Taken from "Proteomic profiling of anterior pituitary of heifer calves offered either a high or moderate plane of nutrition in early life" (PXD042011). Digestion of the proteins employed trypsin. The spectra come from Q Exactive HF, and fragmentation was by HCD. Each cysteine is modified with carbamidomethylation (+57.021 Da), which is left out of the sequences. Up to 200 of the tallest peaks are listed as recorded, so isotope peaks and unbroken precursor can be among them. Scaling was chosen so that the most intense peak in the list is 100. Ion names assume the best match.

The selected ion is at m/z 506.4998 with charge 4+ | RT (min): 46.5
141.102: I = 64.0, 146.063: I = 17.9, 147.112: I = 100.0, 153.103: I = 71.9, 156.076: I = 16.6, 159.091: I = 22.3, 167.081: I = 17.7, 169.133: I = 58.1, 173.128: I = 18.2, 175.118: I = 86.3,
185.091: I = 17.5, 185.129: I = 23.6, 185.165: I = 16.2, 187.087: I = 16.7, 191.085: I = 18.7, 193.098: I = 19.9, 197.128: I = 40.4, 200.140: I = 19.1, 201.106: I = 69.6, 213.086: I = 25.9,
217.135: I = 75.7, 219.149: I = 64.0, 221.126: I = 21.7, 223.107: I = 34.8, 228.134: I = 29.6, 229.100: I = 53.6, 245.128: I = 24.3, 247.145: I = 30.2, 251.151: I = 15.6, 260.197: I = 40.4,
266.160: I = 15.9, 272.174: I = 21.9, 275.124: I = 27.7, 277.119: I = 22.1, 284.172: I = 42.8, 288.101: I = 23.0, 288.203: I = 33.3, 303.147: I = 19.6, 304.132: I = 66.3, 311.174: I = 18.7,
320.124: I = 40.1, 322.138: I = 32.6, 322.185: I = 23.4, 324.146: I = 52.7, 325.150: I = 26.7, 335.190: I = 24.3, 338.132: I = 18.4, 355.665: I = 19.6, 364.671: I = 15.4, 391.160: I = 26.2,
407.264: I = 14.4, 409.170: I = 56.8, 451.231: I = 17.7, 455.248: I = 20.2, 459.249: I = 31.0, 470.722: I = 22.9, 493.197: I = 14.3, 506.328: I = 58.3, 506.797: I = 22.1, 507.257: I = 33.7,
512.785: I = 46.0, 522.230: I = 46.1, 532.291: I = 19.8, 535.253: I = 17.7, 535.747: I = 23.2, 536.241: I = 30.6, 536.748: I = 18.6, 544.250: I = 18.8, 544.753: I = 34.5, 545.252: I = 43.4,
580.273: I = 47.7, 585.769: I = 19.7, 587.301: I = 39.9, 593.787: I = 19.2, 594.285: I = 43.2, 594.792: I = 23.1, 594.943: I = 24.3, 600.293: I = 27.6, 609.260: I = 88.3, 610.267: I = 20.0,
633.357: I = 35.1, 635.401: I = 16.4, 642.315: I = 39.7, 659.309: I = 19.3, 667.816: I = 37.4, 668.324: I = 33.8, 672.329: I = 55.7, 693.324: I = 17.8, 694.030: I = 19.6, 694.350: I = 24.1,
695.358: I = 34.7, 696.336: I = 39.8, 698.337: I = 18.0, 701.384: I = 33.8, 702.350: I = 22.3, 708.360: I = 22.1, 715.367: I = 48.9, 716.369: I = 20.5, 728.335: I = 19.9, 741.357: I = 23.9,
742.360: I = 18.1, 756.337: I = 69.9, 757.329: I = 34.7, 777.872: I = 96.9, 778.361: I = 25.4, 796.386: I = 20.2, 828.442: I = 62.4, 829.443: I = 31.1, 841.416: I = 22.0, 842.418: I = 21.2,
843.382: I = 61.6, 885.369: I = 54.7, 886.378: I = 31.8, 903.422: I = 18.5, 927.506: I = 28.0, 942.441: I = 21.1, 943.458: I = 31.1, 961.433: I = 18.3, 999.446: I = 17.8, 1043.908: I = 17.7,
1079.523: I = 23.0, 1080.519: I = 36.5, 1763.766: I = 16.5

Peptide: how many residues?
Peptide length = 16 residues.

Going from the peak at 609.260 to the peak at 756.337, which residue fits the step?
That is a gap of 147.077, so it matches phenylalanine (F) (residue mass 147.068).

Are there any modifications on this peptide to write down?
Negative.

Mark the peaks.
175.118 y1+ +R; 322.185 y2+ +F; 459.249 y3+ +H; 587.301 y4+ +Q; 715.367 y5+ +Q; 828.442 y6+ +L; 927.506 y7+ +V; 512.785 y8++ +P; 522.230 b4+; 609.260 b5+ +S; 756.337 b6+ +F; 885.369 b7+ +E; 698.337 y5-NH3+; 303.147 b2-NH3+; 728.335 a6+; 610.267 b5+ isotope; 716.369 y5+ isotope; 829.443 y6+ isotope; 886.378 b7+ isotope

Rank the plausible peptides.
YRSDSFENPVLQQHFR
Reliability: very high, 99%

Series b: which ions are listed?
b4, b5, b6 and b7.

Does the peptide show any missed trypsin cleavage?
Yes, 1; the enzyme did not cut after R2.

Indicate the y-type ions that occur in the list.
y1, y2, y3, y4, y5, y6, y7 and y8.

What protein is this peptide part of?
X-ray repair cross-complementing protein 6 (XRCC6, F1MMD5), residues 520 to 535.